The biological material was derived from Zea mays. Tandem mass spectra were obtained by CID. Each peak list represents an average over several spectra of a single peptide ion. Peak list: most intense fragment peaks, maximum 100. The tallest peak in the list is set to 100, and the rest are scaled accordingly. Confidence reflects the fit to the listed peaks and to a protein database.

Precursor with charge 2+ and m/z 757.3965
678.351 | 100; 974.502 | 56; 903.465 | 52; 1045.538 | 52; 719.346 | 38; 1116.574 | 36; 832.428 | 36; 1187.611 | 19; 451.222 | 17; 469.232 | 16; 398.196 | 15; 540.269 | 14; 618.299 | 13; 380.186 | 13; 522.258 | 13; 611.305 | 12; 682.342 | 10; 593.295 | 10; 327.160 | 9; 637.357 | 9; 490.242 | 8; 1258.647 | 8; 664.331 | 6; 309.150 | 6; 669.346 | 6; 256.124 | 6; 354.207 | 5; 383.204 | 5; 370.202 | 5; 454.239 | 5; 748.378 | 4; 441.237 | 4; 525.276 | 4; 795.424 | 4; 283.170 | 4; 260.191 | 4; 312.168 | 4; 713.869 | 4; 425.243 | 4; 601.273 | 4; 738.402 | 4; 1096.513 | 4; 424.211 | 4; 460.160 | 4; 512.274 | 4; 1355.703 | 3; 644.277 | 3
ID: SAPAAAAAALTQDDLK (confidence 99%)
Chemical formula: C64H108N18O24 | Calculated monoisotopic mass: 1512.7784 Da | Explained intensity: 92% | Order not fixed by the main ion series: L15-K16
Explained peaks: 678.351: y14²⁺, 974.502: y9, 903.465: y8, 1045.538: y10, 719.346: y6, 1116.574: y11, 832.428: y7, 1187.611: y12, 451.222: b6-H2O, 469.232: b6, 398.196: b5, 540.269: b7, 618.299: y5, 380.186: b5-H2O, 522.258: b7-H2O, 611.305: b8, 682.342: b9, 593.295: b8-H2O, 327.160: b4, 490.242: y4, 1258.647: y13, 664.331: b9-H2O, 309.150: b4-H2O, 669.346: y14-H2O²⁺, 256.124: b3, 370.202: a5, 748.378: precursor-H2O²⁺, 441.237: a6, 795.424: b10, 260.191: y2, 713.869: y15²⁺, 601.273: y5-NH3, 460.160: internal TQDD, 512.274: a7, 1355.703: y14